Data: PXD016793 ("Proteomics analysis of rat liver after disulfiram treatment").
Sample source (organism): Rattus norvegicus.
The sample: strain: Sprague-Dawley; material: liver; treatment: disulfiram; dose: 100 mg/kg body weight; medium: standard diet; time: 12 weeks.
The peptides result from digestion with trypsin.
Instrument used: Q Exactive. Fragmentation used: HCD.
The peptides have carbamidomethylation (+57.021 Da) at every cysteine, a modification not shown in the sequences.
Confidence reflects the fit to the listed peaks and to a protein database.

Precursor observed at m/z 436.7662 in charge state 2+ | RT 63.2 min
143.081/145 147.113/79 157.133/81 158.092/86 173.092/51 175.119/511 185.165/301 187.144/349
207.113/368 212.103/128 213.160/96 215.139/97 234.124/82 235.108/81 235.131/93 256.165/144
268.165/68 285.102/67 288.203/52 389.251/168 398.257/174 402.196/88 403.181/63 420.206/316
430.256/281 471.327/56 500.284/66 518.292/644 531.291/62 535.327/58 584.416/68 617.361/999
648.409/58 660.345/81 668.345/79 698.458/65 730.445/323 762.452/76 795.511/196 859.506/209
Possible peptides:
1) AAIVETLR 90%
Error: +5.9 ppm
Matched intensity: 57%
Backbone bonds with an ion: 6 of 7
Protein: Alkylglycerol monooxygenase (Agmo, A0JPQ8)
Neutral mass: 871.518 Da
Order not fixed by the main ion series: none
Fragment annotation:
- 143.081: b2+
- 158.092: y1-NH3+
- 175.119: y1+
- 185.165: int IV-CO
- 187.144: int TL-CO
- 213.160: int IV
- 215.139: int TL
- 256.165: b3+
- 288.203: y2+
- 389.251: y3+
- 500.284: y4-H2O+
- 518.292: y4+
- 617.361: y5+
- 730.445: y6+